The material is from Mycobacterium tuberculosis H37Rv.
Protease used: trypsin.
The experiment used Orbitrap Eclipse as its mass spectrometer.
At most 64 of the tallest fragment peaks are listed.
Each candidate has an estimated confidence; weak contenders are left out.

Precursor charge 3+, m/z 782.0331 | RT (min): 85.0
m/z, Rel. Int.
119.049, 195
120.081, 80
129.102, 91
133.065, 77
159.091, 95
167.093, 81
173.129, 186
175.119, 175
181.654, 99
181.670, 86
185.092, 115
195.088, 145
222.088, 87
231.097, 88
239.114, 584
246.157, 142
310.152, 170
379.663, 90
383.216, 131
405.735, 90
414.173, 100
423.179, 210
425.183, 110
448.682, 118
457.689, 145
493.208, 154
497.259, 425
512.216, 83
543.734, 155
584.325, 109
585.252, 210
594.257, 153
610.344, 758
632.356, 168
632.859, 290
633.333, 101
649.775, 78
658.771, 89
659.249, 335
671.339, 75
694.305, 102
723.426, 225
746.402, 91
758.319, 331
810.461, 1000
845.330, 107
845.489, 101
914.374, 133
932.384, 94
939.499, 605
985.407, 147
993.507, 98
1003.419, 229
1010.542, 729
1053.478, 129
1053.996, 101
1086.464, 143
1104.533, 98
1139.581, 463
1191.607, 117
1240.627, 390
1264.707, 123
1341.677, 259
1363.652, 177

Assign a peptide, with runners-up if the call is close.
THADSM[+15.9949]VSSATTEAESILNHAR - very high

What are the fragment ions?
175.12  y_1
246.16  y_2
383.22  y_3
497.26  y_4
610.34  y_5
723.43  y_6
810.46  y_7
405.74  y_7²⁺
939.50  y_8
1010.54  y_9
1139.58  y_10
1240.63  y_11
1341.68  y_12
671.34  y_12²⁺
1053.48  y_20²⁺
239.11  b_2
310.15  b_3
425.18  b_4
512.22  b_5
659.25  b_6
758.32  b_7
379.66  b_7²⁺
423.18  b_8²⁺
932.38  b_9
1003.42  b_10
993.51  y_9-NH3
414.17  b_8-H2O²⁺
914.37  b_9-H2O
457.69  b_9-H2O²⁺
985.41  b_10-H2O
493.21  b_10-H2O²⁺
1086.46  b_11-H2O
543.73  b_11-H2O²⁺
594.26  b_12-H2O²⁺
658.77  b_13-H2O²⁺
694.31  b_14-H2O²⁺
231.10  internal TE

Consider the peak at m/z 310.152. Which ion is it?
mz=310.152; ion=b_3; description=the first 3 residues (THA), charge 1+

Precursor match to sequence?
The calculated m/z is 782.0326, so the error is +0.6 ppm.